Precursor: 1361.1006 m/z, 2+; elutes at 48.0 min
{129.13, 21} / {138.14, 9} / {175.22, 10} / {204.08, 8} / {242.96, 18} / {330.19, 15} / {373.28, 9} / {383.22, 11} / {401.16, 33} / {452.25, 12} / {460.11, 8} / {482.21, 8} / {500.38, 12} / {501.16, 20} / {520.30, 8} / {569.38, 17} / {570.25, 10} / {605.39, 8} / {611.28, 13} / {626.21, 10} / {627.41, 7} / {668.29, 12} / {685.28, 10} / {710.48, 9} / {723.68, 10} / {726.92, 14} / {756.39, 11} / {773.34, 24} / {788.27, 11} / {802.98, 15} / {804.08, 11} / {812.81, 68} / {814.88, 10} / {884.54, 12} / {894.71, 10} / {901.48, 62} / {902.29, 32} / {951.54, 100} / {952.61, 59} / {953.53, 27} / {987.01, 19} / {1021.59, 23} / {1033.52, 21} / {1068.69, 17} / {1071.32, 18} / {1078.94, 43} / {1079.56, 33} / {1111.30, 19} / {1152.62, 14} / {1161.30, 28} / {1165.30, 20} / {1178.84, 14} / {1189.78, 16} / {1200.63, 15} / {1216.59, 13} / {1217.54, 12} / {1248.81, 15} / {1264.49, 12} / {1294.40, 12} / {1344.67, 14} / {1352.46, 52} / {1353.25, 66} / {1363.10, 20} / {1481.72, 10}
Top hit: KANSPAGFQPSYGSEEGTNMGSWYR, probability 90%
Monoisotopic mass: 2720.1925 Da | Error: -2.2 ppm | Explained intensity: 28% | Bond coverage: 10 of 24 | Protein match: G-protein coupled receptor-associated sorting protein 1 (Gprasp1, Q5U4C1) | Residues: 150-174 | Organism: Mus musculus | Observed mass: 2720.187 Da
Identified fragments:
  901.48 b9
  1352.46 parent-18^2+
  401.16 b4
  902.29 b9 iso1
  1161.30 y21^2+
  773.34 b8
  1071.32 y9
  569.38 b6
  1200.63 y10
  611.28 y4
  668.29 y5
  884.54 b9-17
  383.22 b4-18
  756.39 b8-17
  175.22 y1
  626.21 b7
  373.28 a4

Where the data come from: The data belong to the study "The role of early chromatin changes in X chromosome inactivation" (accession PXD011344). The sample analysed here came from Mus musculus. Sample details: strain: TX1072 female embryonic stem cell line or derived clone; material: embryonic stem cell nuclear extract; extract: anti-FLAG immunoprecipitation, on-bead digest. Enzymatic digestion was performed using trypsin. The mass spectrometer used was Orbitrap Fusion, with HCD as the fragmentation method. Fragment masses are of low resolution, good to about 0.5 m/z.